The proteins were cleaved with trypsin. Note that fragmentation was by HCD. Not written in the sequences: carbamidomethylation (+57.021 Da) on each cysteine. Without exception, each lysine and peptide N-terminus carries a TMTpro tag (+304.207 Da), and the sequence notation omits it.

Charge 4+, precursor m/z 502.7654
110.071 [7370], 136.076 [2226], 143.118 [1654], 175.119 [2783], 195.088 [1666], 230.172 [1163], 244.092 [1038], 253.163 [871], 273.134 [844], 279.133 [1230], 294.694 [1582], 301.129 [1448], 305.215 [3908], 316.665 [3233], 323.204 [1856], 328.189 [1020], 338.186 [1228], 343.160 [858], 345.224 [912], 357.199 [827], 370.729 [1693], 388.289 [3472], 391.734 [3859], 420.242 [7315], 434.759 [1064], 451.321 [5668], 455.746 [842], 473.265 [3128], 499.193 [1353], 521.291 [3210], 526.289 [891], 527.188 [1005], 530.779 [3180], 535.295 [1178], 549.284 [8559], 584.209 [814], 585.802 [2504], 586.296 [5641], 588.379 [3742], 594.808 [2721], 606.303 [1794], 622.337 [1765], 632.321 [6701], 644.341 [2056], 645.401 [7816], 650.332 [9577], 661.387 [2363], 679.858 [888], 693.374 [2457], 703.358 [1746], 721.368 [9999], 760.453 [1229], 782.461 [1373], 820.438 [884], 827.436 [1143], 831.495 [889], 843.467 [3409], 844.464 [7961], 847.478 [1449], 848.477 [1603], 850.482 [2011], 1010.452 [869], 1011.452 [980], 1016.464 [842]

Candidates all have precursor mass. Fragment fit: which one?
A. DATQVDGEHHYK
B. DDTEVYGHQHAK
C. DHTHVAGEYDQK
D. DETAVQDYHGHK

Candidate D.

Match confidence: 0.99
Peak assignments: y1 +K at 451.32; y2 +H at 588.38; y2 2+ at 294.69; y3 +G at 645.40; y3 2+ at 323.20; y4 +H at 782.46; y4 2+ at 391.73; y5 2+ +Y at 473.27; y6 2+ +D at 530.78; y7 2+ +Q at 594.81; y8 2+ +V at 644.34; y9 2+ +A at 679.86; b1 +D at 420.24; b2 +E at 549.28; b3 +T at 650.33; b4 +A at 721.37; b5 +V at 820.44; y7-H2O 2+ at 585.80; y7-NH3 2+ at 586.30; b3-H2O at 632.32; b4-H2O at 703.36; a2 at 521.29; a3 at 622.34; a4 at 693.37; int HG at 195.09; int QD at 244.09; int YH-CO at 273.13; int YH at 301.13; int VQD at 343.16; immonium H at 110.07; immonium Y at 136.08; cleaved tag at 305.22